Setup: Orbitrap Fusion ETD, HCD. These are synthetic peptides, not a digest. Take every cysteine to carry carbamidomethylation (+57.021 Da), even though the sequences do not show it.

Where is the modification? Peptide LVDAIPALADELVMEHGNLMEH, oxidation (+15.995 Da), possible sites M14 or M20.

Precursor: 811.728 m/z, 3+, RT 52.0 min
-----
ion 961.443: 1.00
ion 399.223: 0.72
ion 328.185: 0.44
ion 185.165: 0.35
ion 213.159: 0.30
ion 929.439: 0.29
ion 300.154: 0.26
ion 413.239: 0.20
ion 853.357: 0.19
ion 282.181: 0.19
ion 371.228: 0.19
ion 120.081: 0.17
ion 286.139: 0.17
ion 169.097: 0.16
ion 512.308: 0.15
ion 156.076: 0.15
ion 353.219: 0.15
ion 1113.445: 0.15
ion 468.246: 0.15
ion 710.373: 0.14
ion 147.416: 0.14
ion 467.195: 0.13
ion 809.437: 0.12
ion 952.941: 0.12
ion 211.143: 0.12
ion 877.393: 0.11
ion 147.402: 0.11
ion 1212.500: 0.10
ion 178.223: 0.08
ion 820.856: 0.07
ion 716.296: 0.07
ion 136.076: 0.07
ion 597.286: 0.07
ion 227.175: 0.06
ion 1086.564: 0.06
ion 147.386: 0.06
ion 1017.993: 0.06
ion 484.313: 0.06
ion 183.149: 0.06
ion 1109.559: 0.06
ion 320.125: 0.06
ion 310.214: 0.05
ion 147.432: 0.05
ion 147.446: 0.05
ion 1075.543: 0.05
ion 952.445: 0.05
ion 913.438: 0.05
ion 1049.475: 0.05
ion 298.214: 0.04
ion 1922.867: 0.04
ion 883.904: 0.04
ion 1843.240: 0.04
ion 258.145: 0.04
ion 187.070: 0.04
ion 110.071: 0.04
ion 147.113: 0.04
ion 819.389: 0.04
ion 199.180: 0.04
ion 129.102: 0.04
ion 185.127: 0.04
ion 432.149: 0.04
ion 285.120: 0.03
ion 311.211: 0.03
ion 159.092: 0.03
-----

The peptide is LVDAIPALADELVMEHGNLM[Oxidation]EH, with the modification on M20. The signal assigned to y3 at 432.149, y6 at 716.296 and y7 at 853.357 is compatible with M20 and not with M14.

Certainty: very high, 99%
Peak assignments: 156.076 is y1; 285.120 is y2; 432.149 is y3; 716.296 is y6; 853.357 is y7; 1113.445 is y9; 1212.500 is y10; 820.856 is y14^2+; 877.393 is y15^2+; 961.443 is y17^2+; 1017.993 is y18^2+; 213.159 is b2; 328.185 is b3; 399.223 is b4; 512.308 is b5; 929.439 is y17-64^2+; 952.445 is y17-18^2+; 952.941 is y17-17^2+; 185.165 is a2; 371.228 is a4; 484.313 is a5; 169.097 is internal PA; 183.149 is internal IP-28; 185.127 is internal AI; 187.070 is internal DA; 211.143 is internal IP; 282.181 is internal AIP; 286.139 is internal VDA; 300.154 is internal DAI; 353.219 is internal AIPA; 468.246 is internal PALAD; 597.286 is internal PALADE; 110.071 is imm(H)